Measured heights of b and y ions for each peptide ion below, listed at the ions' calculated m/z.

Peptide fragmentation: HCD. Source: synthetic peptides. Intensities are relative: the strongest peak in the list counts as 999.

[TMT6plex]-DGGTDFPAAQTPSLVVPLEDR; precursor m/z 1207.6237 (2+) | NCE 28
175.119	250	y1
290.146	140	y2
345.197	240	b1
402.219	40	b2
459.240	30	b3
560.288	70	b4
629.325	529	y5
675.315	999	b5
728.394	170	y6
822.383	400	b6
827.462	70	y7
940.546	50	y8
990.473	80	b8
1027.578	20	y9
1061.510	120	b9
1124.631	310	y10
1189.569	190	b10
1225.679	130	y11
1290.616	210	b11
1353.737	70	y12
1424.774	70	y13
1495.812	40	y14
1592.864	220	y15
1686.854	70	b15
1739.933	210	y16
1785.922	100	b16

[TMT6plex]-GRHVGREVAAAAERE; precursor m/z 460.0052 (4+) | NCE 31
222.150	500	b2^2
468.939	500	b12^3
504.241	500	y4
511.953	999	b13^3
575.278	500	y5
697.860	500	y13^2

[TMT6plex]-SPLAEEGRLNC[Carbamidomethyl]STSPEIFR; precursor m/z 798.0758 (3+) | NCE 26
175.119	789	y1
317.202	999	b1
322.187	140	y2
331.187	30	y5^2
414.255	20	b2
435.271	420	y3
527.339	260	b3
535.296	230	b8^2
548.758	10	y9^2
564.314	30	y4
591.838	20	b9^2
598.376	320	b4
648.859	80	b10^2
661.367	330	y5
727.419	460	b5
728.874	50	b11^2
740.372	30	y12^2
748.399	200	y6
768.883	749	y13^2
772.390	70	b12^2
822.914	140	b13^2
833.404	380	y14^2
849.446	210	y7
856.461	320	b6
866.430	310	b14^2
897.926	70	y15^2
913.483	70	b7
914.957	20	b15^2
933.444	140	y16^2
936.479	250	y8
979.478	819	b16^2
989.986	80	y17^2
1036.020	180	b17^2
1038.513	949	y18^2
1096.509	210	y9
1109.554	230	b18^2
1210.552	180	y10
1323.636	160	y11

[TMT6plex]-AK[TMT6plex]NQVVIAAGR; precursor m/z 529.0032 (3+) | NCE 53
175.119	689	y1
232.140	130	y2
301.207	230	b1
303.178	120	y3
329.736	100	b2^2
374.215	260	y4
386.758	350	b3^2
450.787	999	b4^2
487.299	210	y5
500.321	340	b5^2
549.855	140	b6^2
586.367	170	y6
685.436	80	y7
772.508	50	b3
813.494	50	y8
900.567	20	b4
927.537	20	y9

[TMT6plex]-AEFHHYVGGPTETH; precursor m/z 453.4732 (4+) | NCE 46
156.077	999	y1
257.124	330	y2
292.637	50	y5^2
301.207	140	b1
357.692	60	b4^2
386.167	50	y3
426.222	160	b5^2
430.250	490	b2
487.215	90	y4
507.753	30	b6^2
577.318	450	b3
714.377	549	b4

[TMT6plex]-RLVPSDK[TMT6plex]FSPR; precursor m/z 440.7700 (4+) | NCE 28
175.119	300	y1
193.639	110	b1^2
250.181	50	b2^2
272.172	30	y2
299.716	70	b3^2
359.204	60	y3
388.219	120	y8^3
391.758	40	b5^2
418.936	100	b7^3
432.269	320	y5^2
449.271	330	b6^2
467.959	130	b8^3
489.782	90	y6^2
496.969	330	b9^3
506.272	60	y4
529.320	300	b10^3
533.298	230	y7^2
581.825	999	y8^2
631.359	90	y9^2

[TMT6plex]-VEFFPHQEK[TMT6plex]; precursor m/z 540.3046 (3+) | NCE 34
317.192	20	y3^2
329.239	50	b1
376.276	250	y1
385.722	190	y4^2
434.248	310	y5^2
458.281	210	b2
493.768	170	b6^2
505.318	480	y2
507.782	30	y6^2
557.798	120	b7^2
581.316	20	y7^2
605.350	639	b3
622.319	60	b8^2
633.377	759	y3
752.418	999	b4
770.436	220	y4
849.471	40	b5
867.489	110	y5
986.530	50	b6

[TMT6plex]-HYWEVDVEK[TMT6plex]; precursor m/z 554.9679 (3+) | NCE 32
302.697	40	y3^2
358.690	420	b3^2
367.229	290	b1
376.276	480	y1
423.211	999	b4^2
472.745	150	b5^2
505.318	939	y2
604.387	430	y3
716.372	340	b3
719.414	779	y4
818.482	240	y5
845.414	480	b4
944.483	50	b5
947.525	70	y6
1059.510	180	b6

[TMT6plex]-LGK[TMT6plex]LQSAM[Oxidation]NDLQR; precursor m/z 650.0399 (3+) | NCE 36
175.119	586	y1
303.178	69	y2
343.254	207	b1
379.270	172	b3^2
416.262	999	y3
435.812	207	b4^2
499.842	482	b5^2
531.289	34	y4
543.358	241	b6^2
578.876	344	b7^2
652.394	69	b8^2
709.416	34	b9^2
766.929	379	b10^2
803.433	103	y12^2
823.471	69	b11^2
950.436	69	y8

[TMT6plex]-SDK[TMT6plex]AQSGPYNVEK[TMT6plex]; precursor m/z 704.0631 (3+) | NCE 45
317.202	80	b1
376.276	999	y1
395.247	130	b3^2
430.766	130	b4^2
432.229	599	b2
494.795	280	b5^2
505.318	480	y2
538.311	250	b6^2
566.822	360	b7^2
604.387	300	y3
615.348	130	b8^2
696.880	120	b9^2
718.430	220	y4
753.901	150	b10^2
881.493	120	y5
978.546	130	y6
988.583	130	b5
1035.567	100	y7
1122.599	130	y8
1132.636	130	b7
1250.658	120	y9

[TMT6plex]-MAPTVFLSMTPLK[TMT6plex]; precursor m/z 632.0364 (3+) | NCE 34
293.710	190	y3^2
344.234	30	y4^2
361.211	20	b1
376.276	270	y1
432.248	80	b2
489.360	130	y2
586.413	999	y3
630.348	130	b4
687.460	310	y4
729.417	709	b5
818.501	60	y5
876.485	430	b6
905.533	110	y6
989.569	90	b7
1076.601	50	b8
1308.689	20	b10

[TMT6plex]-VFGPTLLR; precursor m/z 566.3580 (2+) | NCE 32
175.119	819	y1
288.203	50	y2
329.239	599	b1
401.287	30	y3
476.307	240	b2
533.328	230	b3
599.388	110	y5
656.409	250	y6
731.429	619	b5
803.477	999	y7
844.513	669	b6
957.597	410	b7

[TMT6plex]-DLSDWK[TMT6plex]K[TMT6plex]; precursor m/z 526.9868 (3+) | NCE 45
345.197	779	b1
367.270	40	y2^2
376.276	529	y1
458.281	200	b2
460.310	370	y3^2
517.824	40	y4^2
545.313	160	b3
561.340	60	y5^2
602.342	40	b6^2
617.882	100	y6^2
660.340	999	b4
733.534	40	y2
846.419	110	b5
919.613	20	y3
1121.672	20	y5